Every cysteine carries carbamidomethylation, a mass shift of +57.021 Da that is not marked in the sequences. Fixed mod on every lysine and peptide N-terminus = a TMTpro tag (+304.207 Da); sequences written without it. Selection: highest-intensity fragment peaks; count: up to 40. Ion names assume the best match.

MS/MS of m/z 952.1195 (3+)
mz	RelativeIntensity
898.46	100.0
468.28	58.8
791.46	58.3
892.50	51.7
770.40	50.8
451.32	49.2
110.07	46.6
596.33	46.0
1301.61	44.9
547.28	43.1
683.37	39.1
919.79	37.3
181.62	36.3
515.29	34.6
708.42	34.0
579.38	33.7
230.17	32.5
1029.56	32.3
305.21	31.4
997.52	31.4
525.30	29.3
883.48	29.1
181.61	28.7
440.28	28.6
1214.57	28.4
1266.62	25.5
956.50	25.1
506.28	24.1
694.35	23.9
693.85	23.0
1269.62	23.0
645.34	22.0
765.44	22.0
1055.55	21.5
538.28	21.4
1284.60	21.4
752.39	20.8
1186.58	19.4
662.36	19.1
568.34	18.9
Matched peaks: {"y1": 451.32, "y2": 579.38, "y3": 708.42, "y5": 956.50, "y6(2+)": 547.28, "y8(2+)": 645.34, "b1": 468.28, "b2": 525.30, "b3": 596.33, "b4": 683.37, "b5": 770.40, "b6": 883.48, "b7": 997.52, "b9": 1214.57, "b10": 1301.61, "y4-CH4SO": 791.46, "y5-CH4SO": 892.50, "y6-CH4SO": 1029.56, "y6-CH4SO(2+)": 515.29, "y6-H2O(2+)": 538.28, "b5-H2O": 752.39, "a1": 440.28, "a3": 568.34, "a9": 1186.58, "imm H": 110.07, "tag ion": 305.21}
Leading candidate: YGASSLNGCSPS(+79.97)PVHTM(+15.99)EQK, 0.90; else YGASSLNGCS(+79.97)PSPVHTM(+15.99)EQK, 0.10
Chemical formula: C105[13C]14H191N28[15N]4O42PS2; Precursor error: +1.5 ppm; Matched intensity: 68%; Species: Homo sapiens; Stretches of unproven order: G8-C9, P11-S12, P13-V14, T16-M17

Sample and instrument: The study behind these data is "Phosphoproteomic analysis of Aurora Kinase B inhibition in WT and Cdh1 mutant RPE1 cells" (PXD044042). The specimen is from Homo sapiens. The study asks how inhibition of Aurora kinase B with barasertib changes protein phosphorylation in wild-type and Cdh1 mutant RPE1 cells. Conditions were multiplexed with TMT16 labelling, and phosphopeptides were enriched and analysed; both runs hold the pooled labelled mix. Digestion of the proteins employed trypsin. MS2 spectra: HCD, acquired on Orbitrap Eclipse.